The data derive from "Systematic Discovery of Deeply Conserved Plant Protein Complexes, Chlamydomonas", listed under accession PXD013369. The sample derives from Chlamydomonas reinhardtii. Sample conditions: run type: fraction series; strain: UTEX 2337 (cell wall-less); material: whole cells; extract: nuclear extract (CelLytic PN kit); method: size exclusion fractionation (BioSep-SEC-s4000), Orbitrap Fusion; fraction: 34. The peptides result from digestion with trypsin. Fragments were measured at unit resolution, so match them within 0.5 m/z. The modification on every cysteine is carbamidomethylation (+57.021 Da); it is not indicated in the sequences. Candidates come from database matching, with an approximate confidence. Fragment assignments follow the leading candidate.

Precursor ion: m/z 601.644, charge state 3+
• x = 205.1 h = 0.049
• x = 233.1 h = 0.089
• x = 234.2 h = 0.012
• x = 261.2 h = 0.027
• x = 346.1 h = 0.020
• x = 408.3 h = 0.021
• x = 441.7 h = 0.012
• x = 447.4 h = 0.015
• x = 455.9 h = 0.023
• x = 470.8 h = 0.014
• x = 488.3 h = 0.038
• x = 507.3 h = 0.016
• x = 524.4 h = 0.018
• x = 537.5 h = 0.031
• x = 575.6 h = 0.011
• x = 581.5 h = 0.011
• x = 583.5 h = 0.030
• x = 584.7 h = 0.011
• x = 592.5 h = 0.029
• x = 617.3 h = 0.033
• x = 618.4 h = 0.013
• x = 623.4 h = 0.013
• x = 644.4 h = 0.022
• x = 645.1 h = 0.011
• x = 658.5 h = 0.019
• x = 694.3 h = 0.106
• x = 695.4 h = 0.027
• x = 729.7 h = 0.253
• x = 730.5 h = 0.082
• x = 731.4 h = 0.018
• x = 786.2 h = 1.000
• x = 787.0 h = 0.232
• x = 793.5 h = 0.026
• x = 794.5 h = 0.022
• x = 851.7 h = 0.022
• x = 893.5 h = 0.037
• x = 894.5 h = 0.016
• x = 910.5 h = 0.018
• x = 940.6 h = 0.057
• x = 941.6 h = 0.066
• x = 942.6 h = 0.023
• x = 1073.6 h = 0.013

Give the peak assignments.
786.2 y13^2, 729.7 y12^2, 694.3 y11^2, 233.1 b2, 730.5 y6, 205.1 a2, 488.3 y4, 893.5 y7, 617.3 y5, 537.5 b9^2, 455.9 b8^2, 644.4 y10^2, 851.7 y14^2, 346.1 b3, 731.4 y6 isotope, 894.5 y7 isotope, 618.4 y5 isotope, 1073.6 b9

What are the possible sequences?
TMIAVHWAYLEPMLK 99%